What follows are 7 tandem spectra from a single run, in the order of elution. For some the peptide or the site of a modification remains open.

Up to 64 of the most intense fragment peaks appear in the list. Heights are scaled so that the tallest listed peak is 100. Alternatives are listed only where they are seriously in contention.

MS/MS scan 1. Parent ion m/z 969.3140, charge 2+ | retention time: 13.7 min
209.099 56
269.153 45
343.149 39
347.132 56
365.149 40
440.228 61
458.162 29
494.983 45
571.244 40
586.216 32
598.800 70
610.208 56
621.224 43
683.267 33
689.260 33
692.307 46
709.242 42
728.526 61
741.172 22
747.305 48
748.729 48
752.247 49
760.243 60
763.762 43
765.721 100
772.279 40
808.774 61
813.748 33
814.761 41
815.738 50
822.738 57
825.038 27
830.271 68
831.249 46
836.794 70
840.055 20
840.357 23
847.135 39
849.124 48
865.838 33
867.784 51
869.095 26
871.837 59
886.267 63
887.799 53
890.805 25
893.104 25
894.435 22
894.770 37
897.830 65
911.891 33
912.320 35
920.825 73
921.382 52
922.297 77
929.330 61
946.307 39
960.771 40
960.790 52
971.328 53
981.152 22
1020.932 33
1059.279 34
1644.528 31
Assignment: not identified
Measured neutral mass: 1936.613 Da

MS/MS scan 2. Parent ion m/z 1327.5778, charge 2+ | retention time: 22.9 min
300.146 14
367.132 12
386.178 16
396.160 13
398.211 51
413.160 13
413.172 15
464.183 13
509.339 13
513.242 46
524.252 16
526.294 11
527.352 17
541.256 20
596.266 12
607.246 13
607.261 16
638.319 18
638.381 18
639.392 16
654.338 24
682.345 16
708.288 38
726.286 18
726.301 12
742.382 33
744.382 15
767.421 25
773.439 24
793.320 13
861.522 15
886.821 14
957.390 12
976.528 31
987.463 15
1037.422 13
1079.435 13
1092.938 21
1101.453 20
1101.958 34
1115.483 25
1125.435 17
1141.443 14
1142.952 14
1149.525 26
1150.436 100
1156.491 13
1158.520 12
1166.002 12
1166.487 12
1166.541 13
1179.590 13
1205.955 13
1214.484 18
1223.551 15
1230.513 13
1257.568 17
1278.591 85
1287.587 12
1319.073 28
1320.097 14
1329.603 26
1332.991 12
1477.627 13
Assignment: LLKPGEEPS[Phospho]EYTDEEDTKDHNK
Match confidence: 65%
Not ruled out: LLKPGEEPSEYT[Phospho]DEEDTKDHNK (20%)
Positional isomers that this scan does not fully resolve.
Organism: Homo sapiens
Measured neutral mass: 2653.141 Da
Annotated peaks (first sequence):
300.146 14 ?
367.132 12 DHN internal
386.178 16 ?
396.160 13 ?
398.211 51 y3
413.160 13 PGEE internal
413.172 15 ?
464.183 13 ?
509.339 13 b5
513.242 46 y4
524.252 16 ?
526.294 11 ?
527.352 17 ?
541.256 20 ?
596.266 12 ?
607.246 13 ?
607.261 16 ?
638.319 18 ?
638.381 18 b6
639.392 16 ?
654.338 24 ?
682.345 16 ?
708.288 38 ?
726.286 18 ?
726.301 12 ?
742.382 33 y6
744.382 15 ?
767.421 25 b7
773.439 24 ?
793.320 13 ?
861.522 15 ?
886.821 14 y14-18(2+)
957.390 12 ?
976.528 31 ?
987.463 15 ?
1037.422 13 ?
1079.435 13 ?
1092.938 21 ?
1101.453 20 y19-98(2+)
1101.958 34 y19-98(2+) isotope
1115.483 25 y9
1125.435 17 ?
1141.443 14 ?
1142.952 14 ?
1149.525 26 ?
1150.436 100 y19(2+)
1156.491 13 ?
1158.520 12 ?
1166.002 12 ?
1166.487 12 ?
1166.541 13 ?
1179.590 13 ?
1205.955 13 ?
1214.484 18 y20(2+)
1223.551 15 ?
1230.513 13 y10
1257.568 17 ?
1278.591 85 ?
1287.587 12 ?
1319.073 28 ?
1320.097 14 ?
1329.603 26 ?
1332.991 12 ?
1477.627 13 ?

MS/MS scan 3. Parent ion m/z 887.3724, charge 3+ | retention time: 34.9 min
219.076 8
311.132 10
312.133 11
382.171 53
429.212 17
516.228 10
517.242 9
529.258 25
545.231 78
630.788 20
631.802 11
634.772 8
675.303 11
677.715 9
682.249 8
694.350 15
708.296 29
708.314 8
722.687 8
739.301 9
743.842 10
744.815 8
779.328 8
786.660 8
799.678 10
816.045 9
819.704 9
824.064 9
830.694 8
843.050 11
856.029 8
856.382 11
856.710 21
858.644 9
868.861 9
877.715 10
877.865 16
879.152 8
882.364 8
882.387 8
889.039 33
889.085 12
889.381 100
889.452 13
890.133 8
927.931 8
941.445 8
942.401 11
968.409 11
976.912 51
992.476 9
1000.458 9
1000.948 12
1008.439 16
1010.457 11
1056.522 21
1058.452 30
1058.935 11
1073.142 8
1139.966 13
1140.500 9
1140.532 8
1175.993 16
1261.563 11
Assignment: [Gln->pyro-Glu]-QQAAYYAQTS[Phospho]PQGM[Oxidation]PQHPPAPQGQ
Match confidence: 90%
Modified residues: cyclisation to pyroglutamate on the N-terminus, phosphorylation on S10 and oxidation on M14
Chemical formula: C112H163N32O40PS
Error: -7.8 ppm
Matched intensity: 50%
Organism: Homo sapiens
Measured neutral mass: 2659.095 Da
Order not fixed by the main ion series: Q1-A3, Q8-T9, S10-Q12, G13-M14, P15-H17, P18-A20, P21-Q24
Annotated peaks:
219.076 8 ?
311.132 10 b3
312.133 11 ?
382.171 53 b4
429.212 17 y4
516.228 10 ?
517.242 9 a5
529.258 25 ?
545.231 78 b5
630.788 20 y12(2+)
631.802 11 ?
634.772 8 ?
675.303 11 ?
677.715 9 ?
682.249 8 ?
694.350 15 y7
708.296 29 b6
708.314 8 ?
722.687 8 ?
739.301 9 ?
743.842 10 ?
744.815 8 ?
779.328 8 b7
786.660 8 ?
799.678 10 ?
816.045 9 ?
819.704 9 ?
824.064 9 ?
830.694 8 ?
843.050 11 ?
856.029 8 ?
856.382 11 ?
856.710 21 ?
858.644 9 ?
868.861 9 y16-17(2+)
877.715 10 ?
877.865 16 ?
879.152 8 ?
882.364 8 ?
882.387 8 ?
889.039 33 ?
889.085 12 ?
889.381 100 b8-18
889.452 13 ?
890.133 8 ?
927.931 8 y18-98(2+)
941.445 8 ?
942.401 11 ?
968.409 11 y18-17(2+)
976.912 51 y18(2+)
992.476 9 ?
1000.458 9 ?
1000.948 12 ?
1008.439 16 b9
1010.457 11 ?
1056.522 21 y10
1058.452 30 y19(2+)
1058.935 11 ?
1073.142 8 ?
1139.966 13 y20(2+)
1140.500 9 ?
1140.532 8 ?
1175.993 16 ?
1261.563 11 ?

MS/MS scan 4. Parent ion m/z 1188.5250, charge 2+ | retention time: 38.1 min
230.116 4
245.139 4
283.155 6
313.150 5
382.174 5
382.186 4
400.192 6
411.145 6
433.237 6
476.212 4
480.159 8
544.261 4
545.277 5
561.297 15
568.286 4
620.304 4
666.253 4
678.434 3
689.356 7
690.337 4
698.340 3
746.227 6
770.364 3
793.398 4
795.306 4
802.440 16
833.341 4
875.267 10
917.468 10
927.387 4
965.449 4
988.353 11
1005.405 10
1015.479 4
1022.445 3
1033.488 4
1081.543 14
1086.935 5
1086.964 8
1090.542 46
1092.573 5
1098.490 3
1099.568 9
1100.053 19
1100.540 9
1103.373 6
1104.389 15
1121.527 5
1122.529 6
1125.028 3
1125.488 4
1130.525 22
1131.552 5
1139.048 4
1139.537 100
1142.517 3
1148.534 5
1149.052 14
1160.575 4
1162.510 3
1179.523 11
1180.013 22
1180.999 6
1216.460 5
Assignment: RSS[Phospho]S[Phospho]PAELDLKDDLQQTQGK
Match confidence: 50%
Not ruled out: RS[Phospho]SS[Phospho]PAELDLKDDLQQTQGK (40%); RS[Phospho]S[Phospho]SPAELDLKDDLQQTQGK (5%)
Positional isomers that this scan does not fully resolve.
Organism: Homo sapiens
Measured neutral mass: 2375.035 Da
Annotated peaks (first sequence):
230.116 4 ?
245.139 4 ?
283.155 6 ?
313.150 5 ?
382.174 5 ?
382.186 4 ?
400.192 6 ?
411.145 6 b3
433.237 6 y4
476.212 4 ?
480.159 8 b4-98
544.261 4 ?
545.277 5 ?
561.297 15 y5
568.286 4 ?
620.304 4 ?
666.253 4 ?
678.434 3 ?
689.356 7 y6
690.337 4 ?
698.340 3 ?
746.227 6 b6
770.364 3 ?
793.398 4 ?
795.306 4 ?
802.440 16 y7
833.341 4 ?
875.267 10 b7
917.468 10 y8
927.387 4 ?
965.449 4 ?
988.353 11 b8
1005.405 10 b9-98
1015.479 4 y9-17
1022.445 3 ?
1033.488 4 ?
1081.543 14 ?
1086.935 5 ?
1086.964 8 b18(2+)
1090.542 46 ?
1092.573 5 ?
1098.490 3 ?
1099.568 9 ?
1100.053 19 ?
1100.540 9 ?
1103.373 6 b9
1104.389 15 ?
1121.527 5 ?
1122.529 6 ?
1125.028 3 ?
1125.488 4 ?
1130.525 22 ?
1131.552 5 ?
1139.048 4 ?
1139.537 100 p-98(2+)
1142.517 3 ?
1148.534 5 ?
1149.052 14 ?
1160.575 4 y10
1162.510 3 ?
1179.523 11 p-18(2+)
1180.013 22 p-17(2+)
1180.999 6 ?
1216.460 5 b10

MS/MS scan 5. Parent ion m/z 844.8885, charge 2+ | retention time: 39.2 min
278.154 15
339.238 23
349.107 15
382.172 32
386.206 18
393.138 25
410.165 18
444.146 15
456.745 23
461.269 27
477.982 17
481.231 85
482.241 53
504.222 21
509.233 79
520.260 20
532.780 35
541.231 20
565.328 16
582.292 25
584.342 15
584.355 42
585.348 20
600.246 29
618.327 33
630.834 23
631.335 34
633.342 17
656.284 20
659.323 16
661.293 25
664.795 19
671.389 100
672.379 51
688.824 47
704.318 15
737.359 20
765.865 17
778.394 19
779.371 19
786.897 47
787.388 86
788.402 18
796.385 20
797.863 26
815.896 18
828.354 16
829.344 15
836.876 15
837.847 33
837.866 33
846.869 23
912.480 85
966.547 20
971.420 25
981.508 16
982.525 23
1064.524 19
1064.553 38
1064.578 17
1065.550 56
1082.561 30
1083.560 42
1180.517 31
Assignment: [Gln->pyro-Glu]-QNSPVTS[Phospho]PGSSPLAQR
Match confidence: 90%
Modified residues: cyclisation to pyroglutamate on the N-terminus and phosphorylation on S7
Chemical formula: C67H110N21O28P
Error: +3.4 ppm
Matched intensity: 28%
Organism: Homo sapiens
Measured neutral mass: 1687.762 Da
Order not fixed by the main ion series: Q1-S3, T6-S7, P8-S10, P12-R16
Annotated peaks:
278.154 15 ?
339.238 23 ?
349.107 15 ?
382.172 32 a4
386.206 18 ?
393.138 25 b4-17
410.165 18 b4
444.146 15 ?
456.745 23 y9(2+)
461.269 27 ?
477.982 17 ?
481.231 85 ?
482.241 53 ?
504.222 21 ?
509.233 79 b5
520.260 20 ?
532.780 35 ?
541.231 20 ?
565.328 16 ?
582.292 25 ?
584.342 15 ?
584.355 42 y5
585.348 20 ?
600.246 29 ?
618.327 33 ?
630.834 23 ?
631.335 34 ?
633.342 17 ?
656.284 20 ?
659.323 16 ?
661.293 25 ?
664.795 19 ?
671.389 100 y6
672.379 51 ?
688.824 47 y13(2+)
704.318 15 ?
737.359 20 ?
765.865 17 ?
778.394 19 ?
779.371 19 ?
786.897 47 ?
787.388 86 ?
788.402 18 ?
796.385 20 ?
797.863 26 ?
815.896 18 ?
828.354 16 ?
829.344 15 ?
836.876 15 ?
837.847 33 ?
837.866 33 ?
846.869 23 ?
912.480 85 y9
966.547 20 ?
971.420 25 ?
981.508 16 y10-98
982.525 23 ?
1064.524 19 ?
1064.553 38 ?
1064.578 17 ?
1065.550 56 ?
1082.561 30 y11-98
1083.560 42 ?
1180.517 31 y11

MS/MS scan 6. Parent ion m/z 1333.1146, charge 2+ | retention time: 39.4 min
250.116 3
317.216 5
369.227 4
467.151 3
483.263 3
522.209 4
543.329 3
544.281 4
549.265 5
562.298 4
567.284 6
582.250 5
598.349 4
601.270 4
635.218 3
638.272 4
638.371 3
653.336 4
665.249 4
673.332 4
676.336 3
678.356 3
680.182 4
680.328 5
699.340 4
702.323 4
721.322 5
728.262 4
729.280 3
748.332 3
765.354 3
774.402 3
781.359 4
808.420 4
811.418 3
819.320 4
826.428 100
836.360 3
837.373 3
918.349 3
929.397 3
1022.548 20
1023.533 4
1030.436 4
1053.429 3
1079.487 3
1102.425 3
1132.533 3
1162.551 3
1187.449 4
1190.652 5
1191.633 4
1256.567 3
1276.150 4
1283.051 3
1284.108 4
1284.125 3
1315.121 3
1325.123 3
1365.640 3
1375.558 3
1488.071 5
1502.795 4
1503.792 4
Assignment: T[Phospho]PTPSTPGDTQPNTPAPVPPAEDGIK
Match confidence: 35%
Not ruled out: TPTPST[Phospho]PGDTQPNTPAPVPPAEDGIK (20%); TPT[Phospho]PSTPGDTQPNTPAPVPPAEDGIK (15%); TPTPS[Phospho]TPGDTQPNTPAPVPPAEDGIK (10%)
Positional isomers that this scan does not fully resolve.
Organism: Homo sapiens
Measured neutral mass: 2664.215 Da
Annotated peaks (first sequence):
250.116 3 ?
317.216 5 y3
369.227 4 ?
467.151 3 ?
483.263 3 ?
522.209 4 ?
543.329 3 ?
544.281 4 ?
549.265 5 ?
562.298 4 ?
567.284 6 b6-98
582.250 5 ?
598.349 4 ?
601.270 4 ?
635.218 3 ?
638.272 4 ?
638.371 3 ?
653.336 4 ?
665.249 4 b6
673.332 4 ?
676.336 3 ?
678.356 3 ?
680.182 4 ?
680.328 5 ?
699.340 4 ?
702.323 4 ?
721.322 5 ?
728.262 4 ?
729.280 3 ?
748.332 3 ?
765.354 3 ?
774.402 3 ?
781.359 4 ?
808.420 4 y8-18
811.418 3 ?
819.320 4 b8
826.428 100 y8
836.360 3 ?
837.373 3 ?
918.349 3 ?
929.397 3 ?
1022.548 20 y10
1023.533 4 ?
1030.436 4 ?
1053.429 3 ?
1079.487 3 ?
1102.425 3 ?
1132.533 3 ?
1162.551 3 b12-98
1187.449 4 ?
1190.652 5 y12
1191.633 4 ?
1256.567 3 ?
1276.150 4 ?
1283.051 3 ?
1284.108 4 ?
1284.125 3 p-98(2+)
1315.121 3 ?
1325.123 3 ?
1365.640 3 ?
1375.558 3 ?
1488.071 5 ?
1502.795 4 y15
1503.792 4 y15 isotope

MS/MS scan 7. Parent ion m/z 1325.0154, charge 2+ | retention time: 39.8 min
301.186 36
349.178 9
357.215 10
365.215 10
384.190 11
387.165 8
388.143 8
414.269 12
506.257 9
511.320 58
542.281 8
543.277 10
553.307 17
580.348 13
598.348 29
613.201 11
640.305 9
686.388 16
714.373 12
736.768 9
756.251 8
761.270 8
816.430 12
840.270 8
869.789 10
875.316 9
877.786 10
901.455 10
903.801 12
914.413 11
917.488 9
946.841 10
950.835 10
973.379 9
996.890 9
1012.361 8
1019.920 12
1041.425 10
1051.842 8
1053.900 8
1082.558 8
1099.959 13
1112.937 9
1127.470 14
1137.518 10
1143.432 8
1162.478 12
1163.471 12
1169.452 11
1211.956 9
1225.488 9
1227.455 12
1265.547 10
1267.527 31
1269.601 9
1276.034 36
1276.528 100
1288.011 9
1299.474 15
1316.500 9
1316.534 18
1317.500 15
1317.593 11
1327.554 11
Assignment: LDS[Phospho]SEMDHSENEDYTMSSPLPGK
Match confidence: 45%
Not ruled out: LDSSEMDHS[Phospho]ENEDYTMSSPLPGK (35%); LDSS[Phospho]EMDHSENEDYTMSSPLPGK (10%)
Positional isomers that this scan does not fully resolve.
Organism: Homo sapiens
Measured neutral mass: 2648.016 Da
Annotated peaks (first sequence):
301.186 36 y3
349.178 9 ?
357.215 10 ?
365.215 10 PLPG internal
384.190 11 ?
387.165 8 ?
388.143 8 ?
414.269 12 y4
506.257 9 ?
511.320 58 y5
542.281 8 ?
543.277 10 ?
553.307 17 ?
580.348 13 y6-18
598.348 29 y6
613.201 11 ?
640.305 9 ?
686.388 16 ?
714.373 12 ?
736.768 9 ?
756.251 8 ?
761.270 8 ?
816.430 12 y8
840.270 8 ?
869.789 10 ?
875.316 9 ?
877.786 10 ?
901.455 10 ?
903.801 12 ?
914.413 11 ?
917.488 9 y9
946.841 10 ?
950.835 10 ?
973.379 9 ?
996.890 9 ?
1012.361 8 ?
1019.920 12 ?
1041.425 10 ?
1051.842 8 ?
1053.900 8 ?
1082.558 8 ?
1099.959 13 ?
1112.937 9 ?
1127.470 14 y20(2+)
1137.518 10 ?
1143.432 8 ?
1162.478 12 ?
1163.471 12 ?
1169.452 11 ?
1211.956 9 ?
1225.488 9 ?
1227.455 12 b11-98
1265.547 10 ?
1267.527 31 ?
1269.601 9 ?
1276.034 36 p-98(2+)
1276.528 100 p-98(2+) isotope
1288.011 9 ?
1299.474 15 ?
1316.500 9 p-17(2+)
1316.534 18 ?
1317.500 15 ?
1317.593 11 ?
1327.554 11 ?

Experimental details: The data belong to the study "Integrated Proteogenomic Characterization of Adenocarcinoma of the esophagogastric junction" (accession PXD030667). The analysed material came from Homo sapiens. The digestion used trypsin. Instrument used: autoflex.